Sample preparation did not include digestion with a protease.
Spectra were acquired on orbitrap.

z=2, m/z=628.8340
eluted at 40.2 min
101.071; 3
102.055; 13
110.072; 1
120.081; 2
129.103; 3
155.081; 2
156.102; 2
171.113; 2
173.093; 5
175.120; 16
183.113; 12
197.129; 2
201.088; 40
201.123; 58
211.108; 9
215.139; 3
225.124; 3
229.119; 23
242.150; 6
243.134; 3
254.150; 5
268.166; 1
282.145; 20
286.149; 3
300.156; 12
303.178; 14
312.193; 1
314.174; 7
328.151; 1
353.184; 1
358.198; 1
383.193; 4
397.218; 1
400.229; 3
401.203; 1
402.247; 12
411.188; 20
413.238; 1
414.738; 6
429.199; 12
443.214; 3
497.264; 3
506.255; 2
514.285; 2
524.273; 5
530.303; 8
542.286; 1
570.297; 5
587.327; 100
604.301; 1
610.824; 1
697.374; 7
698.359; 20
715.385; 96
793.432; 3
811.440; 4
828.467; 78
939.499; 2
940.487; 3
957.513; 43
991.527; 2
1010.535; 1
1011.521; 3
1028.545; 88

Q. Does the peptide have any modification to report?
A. No modifications to list.

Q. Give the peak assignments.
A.
175.12 → y1
303.18 → y2
402.25 → y3
530.30 → y4
587.33 → y5
715.39 → y6
358.20 → y6++
828.47 → y7
414.74 → y7++
957.51 → y8
1028.55 → y9
229.12 → b2
300.16 → b3
429.20 → b4
542.29 → b5
286.15 → y2-NH3
570.30 → y5-NH3
698.36 → y6-NH3
811.44 → y7-NH3
939.50 → y8-H2O
940.49 → y8-NH3
1010.54 → y9-H2O
1011.52 → y9-NH3
211.11 → b2-H2O
282.15 → b3-H2O
411.19 → b4-H2O
524.27 → b5-H2O
102.06 → a1
201.12 → a2
401.20 → a4
514.29 → a5
171.11 → internal-VA
173.09 → internal-AE-CO
201.09 → internal-AE
215.14 → internal-EL-CO
225.12 → internal-EL-H2O
242.15 → internal-LQ
243.13 → internal-EL
314.17 → internal-AEL
413.24 → internal-VAEL
101.07 → imm Q

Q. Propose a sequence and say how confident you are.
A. EVAELQGQVQR (99%)